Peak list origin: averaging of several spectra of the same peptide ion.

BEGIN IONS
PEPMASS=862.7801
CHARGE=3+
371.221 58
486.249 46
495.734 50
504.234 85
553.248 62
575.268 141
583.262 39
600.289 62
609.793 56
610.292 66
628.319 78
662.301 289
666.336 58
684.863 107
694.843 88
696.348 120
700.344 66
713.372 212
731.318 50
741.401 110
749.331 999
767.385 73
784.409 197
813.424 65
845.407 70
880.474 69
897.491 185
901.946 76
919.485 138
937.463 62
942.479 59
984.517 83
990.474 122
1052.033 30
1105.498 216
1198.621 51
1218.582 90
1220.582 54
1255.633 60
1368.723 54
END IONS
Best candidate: SAVLDNLALSDVGLLDQISSADDVR
Conf.: 0.99
Modified residues: none
Order not shown by the fragments: S1-L4, D11-V12, Q17-I18, D22-R25
Ions assigned:
749.331  y7
662.301  y6
1105.498  y10
713.372  b7
784.409  b8
897.491  b9
575.268  y5
990.474  y9
696.348  b7-17
1218.582  y11
694.843  y13^2+
504.234  y4
984.517  b10
901.946  y17^2+
767.385  b8-17
845.407  y16^2+
880.474  b9-17
610.292  y11^2+ 13C
937.463  y18^2+
553.248  y10^2+
600.289  b6
1255.633  b13
666.336  y12^2+
371.221  b4
609.793  y11^2+
1368.723  b14
1198.621  b12
495.734  y9^2+
731.318  y7-18
486.249  b5
583.262  b6-17

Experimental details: This sample is of Zea mays origin. Fragmentation was carried out by CID.